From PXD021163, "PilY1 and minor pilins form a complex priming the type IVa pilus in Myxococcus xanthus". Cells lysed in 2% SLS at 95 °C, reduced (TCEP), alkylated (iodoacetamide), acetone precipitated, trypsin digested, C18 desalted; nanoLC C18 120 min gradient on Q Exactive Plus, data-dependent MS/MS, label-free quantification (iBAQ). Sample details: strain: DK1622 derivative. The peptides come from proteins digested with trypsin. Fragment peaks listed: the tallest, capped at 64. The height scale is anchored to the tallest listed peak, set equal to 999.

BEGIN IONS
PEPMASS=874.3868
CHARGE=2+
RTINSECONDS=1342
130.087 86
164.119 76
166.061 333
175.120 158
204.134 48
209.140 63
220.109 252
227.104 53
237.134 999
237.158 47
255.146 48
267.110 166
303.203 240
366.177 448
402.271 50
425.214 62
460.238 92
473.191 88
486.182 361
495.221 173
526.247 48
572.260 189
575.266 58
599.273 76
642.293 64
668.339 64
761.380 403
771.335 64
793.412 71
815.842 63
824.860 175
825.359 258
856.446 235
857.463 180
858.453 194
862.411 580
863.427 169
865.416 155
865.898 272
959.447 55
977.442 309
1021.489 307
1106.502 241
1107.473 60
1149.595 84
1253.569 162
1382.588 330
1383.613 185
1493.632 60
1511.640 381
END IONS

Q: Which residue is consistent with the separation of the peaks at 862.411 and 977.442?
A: The spacing of 115.031 matches aspartate (D), whose residue mass is 115.027.

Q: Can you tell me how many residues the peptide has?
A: 15 residues long.

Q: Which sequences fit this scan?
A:
1) VHEEFEDGHSGVSYR | 0.99

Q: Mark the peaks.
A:
175.120 y1
209.140 a2
237.134 b2
267.110 HE internal
366.177 b3
425.214 y3
495.221 b4
642.293 b5
668.339 y6
771.335 b6
815.842 y14-H2O^2
824.860 y14^2
825.359 y14^2+i
862.411 y8
959.447 y9-H2O
977.442 y9
1106.502 y10
1253.569 y11
1382.588 y12
1493.632 y13-H2O
1511.640 y13

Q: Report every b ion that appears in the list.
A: b2, b3, b4, b5 and b6.

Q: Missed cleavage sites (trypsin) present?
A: None.

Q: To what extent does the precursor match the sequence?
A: m/z (calc) = 874.3872; error = -0.4 ppm.